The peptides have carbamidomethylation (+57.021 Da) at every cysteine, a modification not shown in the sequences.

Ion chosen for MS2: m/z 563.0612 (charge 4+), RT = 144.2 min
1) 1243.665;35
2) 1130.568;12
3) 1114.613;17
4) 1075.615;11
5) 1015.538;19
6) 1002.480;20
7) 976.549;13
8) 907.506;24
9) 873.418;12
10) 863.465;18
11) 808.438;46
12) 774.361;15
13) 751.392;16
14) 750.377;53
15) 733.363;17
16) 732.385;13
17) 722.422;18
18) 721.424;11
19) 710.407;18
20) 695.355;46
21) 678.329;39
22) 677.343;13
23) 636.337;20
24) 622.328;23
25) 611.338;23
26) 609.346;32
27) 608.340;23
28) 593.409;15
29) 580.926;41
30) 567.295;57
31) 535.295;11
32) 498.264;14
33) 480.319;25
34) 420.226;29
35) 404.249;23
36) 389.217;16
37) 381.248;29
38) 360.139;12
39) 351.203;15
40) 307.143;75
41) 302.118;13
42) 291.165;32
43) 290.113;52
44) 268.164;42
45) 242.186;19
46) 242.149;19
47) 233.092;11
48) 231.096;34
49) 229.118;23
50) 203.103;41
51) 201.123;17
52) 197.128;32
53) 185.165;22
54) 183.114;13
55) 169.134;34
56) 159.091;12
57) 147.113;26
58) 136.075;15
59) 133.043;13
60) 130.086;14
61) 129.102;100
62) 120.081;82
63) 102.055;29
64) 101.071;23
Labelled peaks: y1 = 147.113; y2 = 307.143; y3 = 420.226; y4 = 567.295; y5 = 695.355; y6 = 808.438; y7 = 907.506; b2 = 242.186; b9 = 1015.538; b10 = 1114.613; b11 = 1243.665; b11++ = 622.328; y1-H2O = 129.102; y1-NH3 = 130.086; y2-NH3 = 290.113; y5-NH3 = 678.329; PLG internal = 268.164; TEE internal = 360.139; LQF internal = 389.217; imm(Q) = 101.071; imm(E) = 102.055; imm(F) = 120.081; imm(C(cam)) = 133.043
Peptide call: IKPLGFTEEVEVVLQFICK
Assignment confidence: high
Chemical formula: C105H169N23O29S
Share of listed intensity explained: 50%
Backbone bonds with an ion: 11 of 18
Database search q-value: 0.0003
Protein match: Integrin beta-1 (Itgb1, P09055)
Protein positions: 445-463
Taxon: Mus musculus
Neutral mass: 2248.216 Da
Order not fixed by the main ion series: I1-K2, P3-E9

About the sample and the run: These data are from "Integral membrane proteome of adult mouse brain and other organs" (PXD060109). Sample organism: Mus musculus. Sample details: genotype: wild type; material: spleen; extract: integral membrane fraction (carbonate-extracted); time: adult. Protease: trypsin.